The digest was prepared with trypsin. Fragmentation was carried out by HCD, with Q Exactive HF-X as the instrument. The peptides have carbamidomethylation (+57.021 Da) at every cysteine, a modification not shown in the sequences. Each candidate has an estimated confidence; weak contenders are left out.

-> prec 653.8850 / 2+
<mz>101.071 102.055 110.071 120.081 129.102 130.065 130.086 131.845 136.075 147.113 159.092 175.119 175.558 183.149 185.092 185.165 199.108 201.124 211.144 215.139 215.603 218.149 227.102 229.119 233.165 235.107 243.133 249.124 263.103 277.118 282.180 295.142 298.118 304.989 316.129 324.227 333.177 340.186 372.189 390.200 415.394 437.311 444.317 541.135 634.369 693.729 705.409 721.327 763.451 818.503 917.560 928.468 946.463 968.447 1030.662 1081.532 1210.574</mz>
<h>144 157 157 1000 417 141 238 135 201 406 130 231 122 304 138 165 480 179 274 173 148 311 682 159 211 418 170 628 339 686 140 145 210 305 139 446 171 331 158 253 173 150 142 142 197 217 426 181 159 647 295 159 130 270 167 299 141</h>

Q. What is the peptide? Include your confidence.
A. EFLVIASSSLLK (almost certain)

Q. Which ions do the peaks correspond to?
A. 147.113 y(1) +K; 634.369 y(6); 705.409 y(7) +A; 818.503 y(8) +I; 917.560 y(9) +V; 1030.662 y(10) +L; 277.118 b(2) +EF; 390.200 b(3) +L; 129.102 y(1)-H2O; 130.086 y(1)-NH3; 372.189 b(3)-H2O; 102.055 a(1); 249.124 a(2); 120.081 Imm-F

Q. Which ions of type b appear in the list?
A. b2 and b3.

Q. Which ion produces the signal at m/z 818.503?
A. mz=818.503; ion=y(8); description=the last 8 residues (IASSSLLK), charge 1+

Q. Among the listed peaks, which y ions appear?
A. y1, y6, y7, y8, y9 and y10.